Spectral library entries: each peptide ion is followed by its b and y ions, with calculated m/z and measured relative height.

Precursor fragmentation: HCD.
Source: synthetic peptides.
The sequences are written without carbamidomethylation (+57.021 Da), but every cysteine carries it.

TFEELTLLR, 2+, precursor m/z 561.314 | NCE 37
175.119 290 y1
249.123 430 b2
288.203 100 y2
378.166 70 b3
401.287 130 y3
502.335 370 y4
507.209 20 b4
615.419 420 y5
744.461 500 y6
873.504 999 y7
1020.572 50 y8

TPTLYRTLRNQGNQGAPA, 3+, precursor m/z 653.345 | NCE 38
187.108 999 y2
199.108 40 b2
258.145 20 y3
413.239 10 b4
608.844 10 b10(2+)
672.873 10 b11(2+)
701.383 20 b12(2+)
732.404 20 b6
758.405 80 b13(2+)
822.434 60 b14(2+)
829.940 20 y15(2+)
850.945 480 b15(2+)
880.464 20 y16(2+)
886.464 80 b16(2+)

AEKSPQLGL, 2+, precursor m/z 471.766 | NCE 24
132.102 290 y1
189.123 999 y2
201.087 470 b2
302.207 320 y3
321.166 190 b6(2+)
329.182 100 b3
377.708 200 b7(2+)
406.219 330 b8(2+)
416.214 150 b4
430.266 30 y4
436.248 30 y8(2+)
513.267 20 b5
527.319 200 y5
614.351 260 y6
641.325 719 b6
742.446 899 y7
754.409 659 b7
811.431 290 b8
871.488 90 y8

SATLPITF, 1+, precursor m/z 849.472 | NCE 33
159.076 80 b2
166.086 20 y1
260.124 609 b3
267.134 799 y2
373.208 100 b4
380.218 50 y3
470.261 180 b5
477.271 999 y4
590.355 60 y5

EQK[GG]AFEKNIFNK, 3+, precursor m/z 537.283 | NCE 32
147.113 899 y1
261.156 869 y2
382.227 210 y6(2+)
408.224 889 y3
520.282 320 y8(2+)
521.308 390 y4
555.801 999 y9(2+)
635.351 859 y5
675.346 190 b10(2+)
676.870 509 y10(2+)
732.367 160 b11(2+)
763.446 460 y6
892.489 310 y7
1039.557 260 y8
1110.594 200 y9

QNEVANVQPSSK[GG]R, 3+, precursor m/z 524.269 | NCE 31
175.119 20 y1
243.109 10 b2
344.690 170 y5(2+)
372.151 40 b3
471.220 70 b4
504.289 30 y3
542.257 60 b5
591.321 70 y4
656.300 220 b6
688.374 999 y5
755.368 30 b7
816.432 60 y6

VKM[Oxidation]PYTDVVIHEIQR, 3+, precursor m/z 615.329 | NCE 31
175.119 140 y1
228.171 490 b2
303.178 60 y2
341.685 270 y5(2+)
375.206 230 b3
398.227 110 y6(2+)
416.262 110 y3
426.202 20 b7(2+)
447.761 50 y7(2+)
475.736 40 b8(2+)
497.296 90 y8(2+)
545.304 280 y4
554.809 40 y9(2+)
605.333 190 y10(2+)
650.342 20 b11(2+)
682.363 549 y5
686.865 130 y11(2+)
735.391 999 y12(2+)
771.405 20 b13(2+)
795.447 360 y6
808.909 360 y13(2+)
851.397 80 b7
872.956 10 y14(2+)
894.516 230 y7
950.465 80 b8
993.584 90 y8
1049.534 50 b9
1108.611 90 y9
1162.618 20 b10
1209.659 140 y10
1372.722 40 y11

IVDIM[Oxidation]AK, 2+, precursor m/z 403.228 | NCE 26
213.160 180 b2
218.150 40 y2
328.187 30 b3
346.686 10 y6(2+)
365.185 110 y3
478.269 160 y4
593.296 999 y5
692.365 480 y6